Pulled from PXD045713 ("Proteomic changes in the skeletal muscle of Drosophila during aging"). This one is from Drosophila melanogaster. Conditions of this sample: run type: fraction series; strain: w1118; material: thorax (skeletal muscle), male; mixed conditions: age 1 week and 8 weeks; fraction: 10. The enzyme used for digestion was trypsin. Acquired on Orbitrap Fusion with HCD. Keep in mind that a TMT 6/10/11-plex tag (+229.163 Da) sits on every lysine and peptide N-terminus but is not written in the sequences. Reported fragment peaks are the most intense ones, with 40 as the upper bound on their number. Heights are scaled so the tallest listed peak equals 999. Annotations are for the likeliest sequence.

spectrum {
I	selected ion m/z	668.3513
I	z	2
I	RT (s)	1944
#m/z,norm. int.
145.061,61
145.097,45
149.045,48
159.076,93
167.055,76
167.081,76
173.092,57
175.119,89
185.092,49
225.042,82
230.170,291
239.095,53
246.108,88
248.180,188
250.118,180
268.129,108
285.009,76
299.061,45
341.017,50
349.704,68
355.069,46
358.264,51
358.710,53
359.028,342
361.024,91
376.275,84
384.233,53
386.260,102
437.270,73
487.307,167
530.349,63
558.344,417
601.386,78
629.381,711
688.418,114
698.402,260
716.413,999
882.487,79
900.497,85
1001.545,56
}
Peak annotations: {"386.260": "b2", "487.307": "b3", "558.344": "b4", "629.381": "b5", "716.413": "b6", "900.497": "b8", "1001.545": "b9", "145.061": "y2-18", "246.108": "y3-18", "698.402": "b6-18", "882.487": "b8-18", "358.264": "a2", "530.349": "a4", "601.386": "a5", "688.418": "a6", "145.097": "internal TA-28", "159.076": "internal AS", "167.081": "internal SP-18", "173.092": "internal TA", "185.092": "internal SP", "230.170": "tag ion"}
Best match: GVTAASPSTATGS
ID confidence: almost certain
Close rivals: n/a
Calculated monoisotopic mass: 1334.6881 Da; Share of listed intensity explained: 69%; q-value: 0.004; Measured neutral mass: 1334.688 Da